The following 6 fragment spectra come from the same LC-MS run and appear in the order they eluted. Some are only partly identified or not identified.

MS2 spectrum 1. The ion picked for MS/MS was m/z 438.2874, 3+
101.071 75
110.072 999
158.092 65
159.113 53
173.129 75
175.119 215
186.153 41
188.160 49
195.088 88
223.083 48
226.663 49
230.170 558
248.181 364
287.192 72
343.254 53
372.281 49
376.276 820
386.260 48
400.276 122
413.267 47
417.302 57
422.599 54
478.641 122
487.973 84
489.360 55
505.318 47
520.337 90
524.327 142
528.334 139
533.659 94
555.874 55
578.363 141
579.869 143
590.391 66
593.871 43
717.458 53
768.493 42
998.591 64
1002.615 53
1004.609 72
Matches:
1. [TMT6plex]-GLQPK[TMT6plex]GVR: 0.98
PTMs: a TMT 6/10/11-plex tag on the N-terminus and a TMT 6/10/11-plex tag on K5 | Chemical formula: C53[13C]8H107N15[15N]2O14
Peak assignments: 101.071: immonium Q | 158.092: y(1)-NH3 | 175.119: y(1) | 230.170: cleaved tag | 287.192: b(1) | 372.281: a(2) | 400.276: b(2) | 505.318: y(7)-NH3^2 | 520.337: b(6)^2 | 528.334: b(3) | 768.493: y(5)-NH3

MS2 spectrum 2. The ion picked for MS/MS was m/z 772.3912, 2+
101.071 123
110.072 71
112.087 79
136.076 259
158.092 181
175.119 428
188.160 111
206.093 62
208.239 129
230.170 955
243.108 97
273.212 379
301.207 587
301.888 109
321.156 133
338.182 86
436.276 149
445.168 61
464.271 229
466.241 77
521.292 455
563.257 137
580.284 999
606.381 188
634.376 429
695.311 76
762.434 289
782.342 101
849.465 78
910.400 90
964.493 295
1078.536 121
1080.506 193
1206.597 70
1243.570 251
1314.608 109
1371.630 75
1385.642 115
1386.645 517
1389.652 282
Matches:
1. [TMT6plex]-AYGLQSDNQYR: 0.99
PTMs: a TMT 6/10/11-plex tag on the N-terminus | Chemical formula: C64[13C]4H103N18[15N]O22 | Protein's organism: Mus musculus
Peak assignments: 101.071: immonium Q | 112.087: immonium R-NH3 | 136.076: immonium Y | 158.092: y(1)-NH3 | 175.119: y(1) | 230.170: cleaved tag | 243.108: internal-NQ | 273.212: a(1) | 301.207: b(1) | 321.156: y(2)-NH3 | 338.182: y(2) | 436.276: a(2) | 445.168: internal-QSDN | 464.271: b(2) | 466.241: y(3) | 521.292: b(3) | 563.257: y(4)-NH3 | 580.284: y(4) | 606.381: a(4) | 634.376: b(4) | 695.311: y(5) | 762.434: b(5) | 782.342: y(6) | 849.465: b(6) | 910.400: y(7) | 964.493: b(7) | 1078.536: b(8) | 1080.506: y(9) | 1206.597: b(9) | 1243.570: y(10)

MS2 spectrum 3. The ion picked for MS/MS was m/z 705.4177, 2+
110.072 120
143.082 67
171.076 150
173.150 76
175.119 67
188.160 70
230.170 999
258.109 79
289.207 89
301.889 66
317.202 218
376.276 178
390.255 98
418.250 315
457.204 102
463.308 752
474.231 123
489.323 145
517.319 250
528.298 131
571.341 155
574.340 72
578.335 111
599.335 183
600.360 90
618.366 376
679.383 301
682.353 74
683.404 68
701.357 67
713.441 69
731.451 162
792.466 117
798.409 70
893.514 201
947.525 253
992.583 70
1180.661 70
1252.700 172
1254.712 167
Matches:
1. [TMT6plex]-STVTITDSK[TMT6plex]: 0.99
PTMs: a TMT 6/10/11-plex tag on the N-terminus and a TMT 6/10/11-plex tag on K9 | Chemical formula: C55[13C]8H110N12[15N]2O21 | Protein's organism: Mus musculus
Peak assignments: 230.170: cleaved tag | 289.207: a(1) | 317.202: b(1) | 376.276: y(1) | 390.255: a(2) | 418.250: b(2) | 463.308: y(2) | 489.323: a(3) | 517.319: b(3) | 578.335: y(3) | 600.360: b(4)-H2O | 618.366: b(4) | 679.383: y(4) | 713.441: b(5)-H2O | 731.451: b(5) | 792.466: y(5) | 893.514: y(6) | 947.525: b(7) | 992.583: y(7)

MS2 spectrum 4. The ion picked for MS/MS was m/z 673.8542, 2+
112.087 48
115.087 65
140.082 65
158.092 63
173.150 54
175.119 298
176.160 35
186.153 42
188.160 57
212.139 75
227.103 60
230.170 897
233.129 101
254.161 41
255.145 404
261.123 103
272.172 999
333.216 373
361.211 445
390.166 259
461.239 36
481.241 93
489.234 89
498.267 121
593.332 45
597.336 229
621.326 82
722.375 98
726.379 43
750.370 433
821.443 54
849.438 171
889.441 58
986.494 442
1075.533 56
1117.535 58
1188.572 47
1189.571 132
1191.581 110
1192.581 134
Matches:
1. [TMT6plex]-MPYEVPEPR: 0.99
PTMs: a TMT 6/10/11-plex tag on the N-terminus | Chemical formula: C58[13C]4H96N13[15N]O17S | Protein's organism: Mus musculus
Peak assignments: 112.087: immonium R-NH3 | 158.092: y(1)-NH3 | 175.119: y(1) | 227.103: internal-PE | 230.170: cleaved tag | 233.129: internal-PY-CO | 254.161: y(2)-H2O | 255.145: y(2)-NH3 | 261.123: internal-PY | 272.172: y(2) | 333.216: a(1) | 361.211: b(1) | 390.166: internal-PYE | 481.241: y(4)-NH3 | 489.234: internal-PYEV | 498.267: y(4) | 593.332: a(3) | 597.336: y(5) | 621.326: b(3) | 722.375: a(4) | 726.379: y(6) | 750.370: b(4) | 821.443: a(5) | 849.438: b(5) | 889.441: y(7) | 986.494: y(8) | 1075.533: b(7)

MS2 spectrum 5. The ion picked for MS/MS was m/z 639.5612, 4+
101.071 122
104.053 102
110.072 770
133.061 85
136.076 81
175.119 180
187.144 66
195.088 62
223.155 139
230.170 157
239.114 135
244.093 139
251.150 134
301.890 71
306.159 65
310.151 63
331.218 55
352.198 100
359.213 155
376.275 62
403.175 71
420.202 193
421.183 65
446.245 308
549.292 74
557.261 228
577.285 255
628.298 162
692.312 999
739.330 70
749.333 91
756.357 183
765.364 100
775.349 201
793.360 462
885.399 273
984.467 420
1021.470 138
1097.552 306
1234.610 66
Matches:
1. [TMT6plex]-ESMDTIDQATHLVEQAHNMR: 0.99
PTMs: a TMT 6/10/11-plex tag on the N-terminus | Chemical formula: C102[13C]4H172N31[15N]O37S2 | Protein's organism: Mus musculus
Peak assignments: 101.071: immonium Q | 104.053: immonium M | 110.072: immonium H | 175.119: y(1) | 223.155: internal-HL-CO | 230.170: cleaved tag | 239.114: internal-TH | 244.093: internal-DQ | 251.150: internal-HL | 306.159: y(2) | 310.151: internal-ATH | 331.218: a(1) | 352.198: internal-THL | 359.213: b(1) | 403.175: y(3)-NH3 | 420.202: y(3) | 446.245: b(2) | 549.292: a(3) | 557.261: y(4) | 577.285: b(3) | 628.298: y(5) | 692.312: b(4) | 739.330: y(6)-NH3 | 756.357: y(6) | 765.364: a(5) | 775.349: b(5)-H2O | 793.360: b(5) | 885.399: y(7) | 984.467: y(8) | 1021.470: b(7) | 1097.552: y(9) | 1234.610: y(10)

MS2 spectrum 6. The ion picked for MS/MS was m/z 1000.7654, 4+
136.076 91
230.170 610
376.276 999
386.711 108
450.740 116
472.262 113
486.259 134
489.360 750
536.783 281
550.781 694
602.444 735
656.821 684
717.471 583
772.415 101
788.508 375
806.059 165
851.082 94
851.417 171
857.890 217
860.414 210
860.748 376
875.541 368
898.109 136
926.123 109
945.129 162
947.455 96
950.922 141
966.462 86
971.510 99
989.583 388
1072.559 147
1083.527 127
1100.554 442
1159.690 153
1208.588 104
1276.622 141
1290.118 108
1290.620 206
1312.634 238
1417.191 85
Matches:
1. [TMT6plex]-QREEQAEPDGTEVADK[TMT6plex]AGYLM[Oxidation]GLNSAEM[Oxidation]LK[TMT6plex]: 0.60
Peak assignments: 136.076: immonium Y | 230.170: cleaved tag | 376.276: y(1) | 386.711: b(4)^2 | 450.740: b(5)^2 | 486.259: b(6)^2 | 489.360: y(2) | 550.781: b(7)^2 | 656.821: b(9)^2 | 772.415: b(4) | 971.510: b(6) | 1072.559: a(7) | 1083.527: b(7)-NH3 | 1100.554: b(7) | 1312.634: b(9) | 1417.191: b(22)-NH3^2

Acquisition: The sample was obtained from Mus musculus. The sample: material: heart; mixed conditions: sexes and strains or genotypes in one TMT set; fraction: 3. Proteins were subjected to digestion with trypsin. The spectra come from Q Exactive HF, and fragmentation was by HCD.